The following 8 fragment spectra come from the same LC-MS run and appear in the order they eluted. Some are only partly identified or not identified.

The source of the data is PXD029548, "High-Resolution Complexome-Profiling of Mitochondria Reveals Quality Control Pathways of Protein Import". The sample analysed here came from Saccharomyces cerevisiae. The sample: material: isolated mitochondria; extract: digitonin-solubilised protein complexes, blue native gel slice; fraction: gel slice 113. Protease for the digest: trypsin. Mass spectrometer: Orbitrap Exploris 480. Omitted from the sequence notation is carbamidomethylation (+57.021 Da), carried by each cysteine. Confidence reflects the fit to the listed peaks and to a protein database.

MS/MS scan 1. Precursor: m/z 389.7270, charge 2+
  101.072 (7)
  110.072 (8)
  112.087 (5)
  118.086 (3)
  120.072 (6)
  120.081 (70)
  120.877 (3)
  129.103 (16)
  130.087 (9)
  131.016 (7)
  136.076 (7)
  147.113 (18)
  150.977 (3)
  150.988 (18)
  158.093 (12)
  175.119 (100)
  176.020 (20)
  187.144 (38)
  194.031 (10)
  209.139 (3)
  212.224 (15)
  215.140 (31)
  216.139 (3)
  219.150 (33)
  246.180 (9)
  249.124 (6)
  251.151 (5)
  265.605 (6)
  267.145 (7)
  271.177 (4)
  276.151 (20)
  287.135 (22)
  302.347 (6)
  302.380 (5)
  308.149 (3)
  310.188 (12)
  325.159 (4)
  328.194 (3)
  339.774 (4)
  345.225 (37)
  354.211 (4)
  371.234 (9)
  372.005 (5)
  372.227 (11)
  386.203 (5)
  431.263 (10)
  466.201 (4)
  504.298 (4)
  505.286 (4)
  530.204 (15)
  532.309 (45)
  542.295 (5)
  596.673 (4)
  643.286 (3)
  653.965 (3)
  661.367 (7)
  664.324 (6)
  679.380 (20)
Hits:
* VFTGQVK: 85%
* none of these: 15%
Formula: C36H59N9O10 | Error: +1.2 ppm | Explained intensity: 36% | Neutral mass: 777.439 Da
Peak annotations: {"147.11": "y1", "246.18": "y2", "431.26": "y4", "532.31": "y5", "679.38": "y6", "129.10": "y1-H2O", "130.09": "y1-NH3", "661.37": "y6-H2O", "219.15": "a2", "287.14": "TGQ internal", "386.20": "TGQV internal", "101.07": "Imm-Q", "120.08": "Imm-F"}

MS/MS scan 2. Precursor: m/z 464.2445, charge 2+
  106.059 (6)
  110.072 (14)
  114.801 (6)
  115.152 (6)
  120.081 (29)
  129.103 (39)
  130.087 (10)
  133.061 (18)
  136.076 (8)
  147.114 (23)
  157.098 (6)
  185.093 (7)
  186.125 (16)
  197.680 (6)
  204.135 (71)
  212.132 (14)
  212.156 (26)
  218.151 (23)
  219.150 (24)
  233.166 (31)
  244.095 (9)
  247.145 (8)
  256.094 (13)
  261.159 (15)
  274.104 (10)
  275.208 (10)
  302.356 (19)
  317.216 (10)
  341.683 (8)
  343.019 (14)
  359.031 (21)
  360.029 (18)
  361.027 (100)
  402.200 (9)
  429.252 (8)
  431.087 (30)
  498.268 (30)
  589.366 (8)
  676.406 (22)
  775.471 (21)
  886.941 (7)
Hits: none found
Neutral mass: 926.474 Da

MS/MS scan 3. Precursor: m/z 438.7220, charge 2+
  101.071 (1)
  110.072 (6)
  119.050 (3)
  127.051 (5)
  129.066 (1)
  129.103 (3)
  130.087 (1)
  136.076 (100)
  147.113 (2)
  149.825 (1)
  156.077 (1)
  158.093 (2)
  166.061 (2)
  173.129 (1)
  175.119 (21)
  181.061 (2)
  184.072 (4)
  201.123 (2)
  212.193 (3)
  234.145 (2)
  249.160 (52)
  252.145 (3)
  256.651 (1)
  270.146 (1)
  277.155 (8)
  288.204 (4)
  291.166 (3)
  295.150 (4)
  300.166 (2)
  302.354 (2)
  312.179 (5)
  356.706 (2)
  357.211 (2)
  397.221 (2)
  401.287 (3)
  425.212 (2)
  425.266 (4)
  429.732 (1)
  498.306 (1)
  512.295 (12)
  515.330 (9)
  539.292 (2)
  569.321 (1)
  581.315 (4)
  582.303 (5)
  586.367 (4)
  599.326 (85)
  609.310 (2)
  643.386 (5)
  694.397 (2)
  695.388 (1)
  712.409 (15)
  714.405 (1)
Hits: no reliable match
Neutral mass: 875.429 Da

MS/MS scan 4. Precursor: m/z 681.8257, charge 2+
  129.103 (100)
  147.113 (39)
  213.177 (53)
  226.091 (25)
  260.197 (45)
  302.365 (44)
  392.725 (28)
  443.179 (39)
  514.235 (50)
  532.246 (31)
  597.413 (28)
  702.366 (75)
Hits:
* (pyro)-QEKYEPSEEIK: 90%
Formula: C60H91N13O23 | Error: +1.3 ppm | Explained intensity: 68% | Neutral mass: 1361.637 Da
Peak annotations: {"147.11": "y1", "260.20": "y2", "702.37": "y6", "532.25": "b4", "129.10": "y1-H2O", "514.24": "b4-H2O", "443.18": "EPSE internal"}

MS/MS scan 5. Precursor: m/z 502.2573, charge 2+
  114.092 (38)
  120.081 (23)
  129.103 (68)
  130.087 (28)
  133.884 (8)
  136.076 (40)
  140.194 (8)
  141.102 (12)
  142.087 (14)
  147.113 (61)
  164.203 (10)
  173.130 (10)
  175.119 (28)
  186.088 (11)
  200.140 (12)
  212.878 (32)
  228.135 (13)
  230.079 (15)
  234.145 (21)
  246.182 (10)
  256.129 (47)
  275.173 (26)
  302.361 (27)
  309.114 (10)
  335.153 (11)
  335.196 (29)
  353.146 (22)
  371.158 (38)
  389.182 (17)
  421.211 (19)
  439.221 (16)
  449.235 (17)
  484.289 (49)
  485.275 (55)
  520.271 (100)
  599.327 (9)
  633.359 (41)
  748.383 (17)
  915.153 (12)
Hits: none found
Neutral mass: 1002.500 Da

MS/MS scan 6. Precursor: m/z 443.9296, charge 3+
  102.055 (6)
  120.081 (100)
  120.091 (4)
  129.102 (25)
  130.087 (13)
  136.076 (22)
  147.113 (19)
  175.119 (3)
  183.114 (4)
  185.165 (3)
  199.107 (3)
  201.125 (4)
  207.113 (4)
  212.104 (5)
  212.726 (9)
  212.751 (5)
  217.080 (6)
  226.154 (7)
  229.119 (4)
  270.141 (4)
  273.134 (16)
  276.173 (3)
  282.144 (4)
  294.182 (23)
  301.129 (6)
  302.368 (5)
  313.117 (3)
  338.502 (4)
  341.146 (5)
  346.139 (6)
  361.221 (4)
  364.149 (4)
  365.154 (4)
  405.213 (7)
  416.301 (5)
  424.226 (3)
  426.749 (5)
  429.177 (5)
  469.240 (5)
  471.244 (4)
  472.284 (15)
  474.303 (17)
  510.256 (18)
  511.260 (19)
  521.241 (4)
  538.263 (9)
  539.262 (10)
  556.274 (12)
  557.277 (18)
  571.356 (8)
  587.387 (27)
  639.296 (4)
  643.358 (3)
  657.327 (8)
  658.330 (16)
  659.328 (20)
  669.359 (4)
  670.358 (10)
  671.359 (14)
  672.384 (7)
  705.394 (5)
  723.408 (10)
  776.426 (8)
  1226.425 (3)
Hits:
* LDLVLASSDIRK: 70%
* none of these: 30%
Neutral mass: 1328.767 Da
Peak annotations: {"147.11": "y1", "416.30": "y3", "705.39": "y6", "776.43": "y7", "229.12": "b2", "129.10": "y1-H2O", "130.09": "y1-NH3", "201.13": "a2"}

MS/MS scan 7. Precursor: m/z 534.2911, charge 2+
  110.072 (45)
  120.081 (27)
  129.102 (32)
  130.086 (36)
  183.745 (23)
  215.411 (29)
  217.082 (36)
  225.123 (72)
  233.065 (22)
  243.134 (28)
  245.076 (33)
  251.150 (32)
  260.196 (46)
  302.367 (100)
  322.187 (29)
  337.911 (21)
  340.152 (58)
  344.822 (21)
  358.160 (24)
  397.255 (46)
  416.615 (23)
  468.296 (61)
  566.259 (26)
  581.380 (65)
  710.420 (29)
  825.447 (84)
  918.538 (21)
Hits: unknown
Neutral mass: 1066.568 Da

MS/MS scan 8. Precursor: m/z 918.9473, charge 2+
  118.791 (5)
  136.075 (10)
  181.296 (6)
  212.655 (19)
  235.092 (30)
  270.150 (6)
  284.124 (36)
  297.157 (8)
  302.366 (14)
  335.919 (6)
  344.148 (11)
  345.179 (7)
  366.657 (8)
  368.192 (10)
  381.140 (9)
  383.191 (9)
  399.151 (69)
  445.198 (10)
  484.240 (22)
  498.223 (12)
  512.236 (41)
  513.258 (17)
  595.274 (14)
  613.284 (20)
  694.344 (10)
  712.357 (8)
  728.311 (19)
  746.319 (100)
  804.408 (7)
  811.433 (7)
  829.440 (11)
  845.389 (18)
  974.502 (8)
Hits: no peptide assigned
Neutral mass: 1835.880 Da